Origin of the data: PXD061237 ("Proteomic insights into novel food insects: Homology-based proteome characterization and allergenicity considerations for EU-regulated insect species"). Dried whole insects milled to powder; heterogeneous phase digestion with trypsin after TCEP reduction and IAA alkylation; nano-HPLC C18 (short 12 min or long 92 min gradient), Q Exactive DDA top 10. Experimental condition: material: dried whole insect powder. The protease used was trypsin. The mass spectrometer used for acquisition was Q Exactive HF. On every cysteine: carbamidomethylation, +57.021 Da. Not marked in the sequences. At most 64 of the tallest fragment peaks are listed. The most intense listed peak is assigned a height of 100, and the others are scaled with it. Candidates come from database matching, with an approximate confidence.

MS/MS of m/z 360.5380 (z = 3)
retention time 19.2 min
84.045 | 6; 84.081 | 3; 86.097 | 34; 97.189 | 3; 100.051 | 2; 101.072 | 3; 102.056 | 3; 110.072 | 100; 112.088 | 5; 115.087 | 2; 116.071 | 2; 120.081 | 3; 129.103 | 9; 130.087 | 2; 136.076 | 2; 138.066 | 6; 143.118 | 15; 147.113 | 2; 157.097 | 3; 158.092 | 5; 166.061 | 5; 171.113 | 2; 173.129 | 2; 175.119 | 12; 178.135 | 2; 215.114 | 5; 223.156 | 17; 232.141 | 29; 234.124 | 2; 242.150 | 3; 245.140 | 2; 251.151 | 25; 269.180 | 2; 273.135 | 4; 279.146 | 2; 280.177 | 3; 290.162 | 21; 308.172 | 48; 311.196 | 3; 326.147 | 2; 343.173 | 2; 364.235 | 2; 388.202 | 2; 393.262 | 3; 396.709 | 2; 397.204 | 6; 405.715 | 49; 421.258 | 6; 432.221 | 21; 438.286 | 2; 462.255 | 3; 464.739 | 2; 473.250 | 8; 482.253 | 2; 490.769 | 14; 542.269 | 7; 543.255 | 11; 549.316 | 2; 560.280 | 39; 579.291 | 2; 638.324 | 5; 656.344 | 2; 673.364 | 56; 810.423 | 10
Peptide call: VGLHLQAEGR
Confidence in the match: 99%
Calculated monoisotopic mass: 1078.5883 Da
Share of listed intensity explained: 84%
Cleavages seen: 8 of 9
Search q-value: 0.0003
Precursor neutral mass: 1078.592 Da
Peak assignments: E-H2O immonium at 84.045 | L/I immonium at 86.097 | Q immonium at 101.072 | E immonium at 102.056 | H immonium at 110.072 | R-NH3 immonium at 112.088 | a2 at 129.103 | int. GL-CO at 143.118 | b2 at 157.097 | y1-NH3 at 158.092 | int. GL at 171.113 | y1 at 175.119 | y2-NH3 at 215.114 | int. LH-CO at 223.156 | y2 at 232.141 | int. LQ at 242.150 | int. LH at 251.151 | int. GLH at 308.172 | y3-H2O at 343.173 | int. LHL at 364.235 | y7-H2O 2+ at 396.709 | y7-NH3 2+ at 397.204 | y7 2+ at 405.715 | int. GLHL at 421.258 | y4 at 432.221 | y8 2+ at 462.255 | y9-NH3 2+ at 482.253 | y9 2+ at 490.769 | y5-H2O at 542.269 | y5-NH3 at 543.255 | y5 at 560.280 | y6 at 673.364 | y7 at 810.423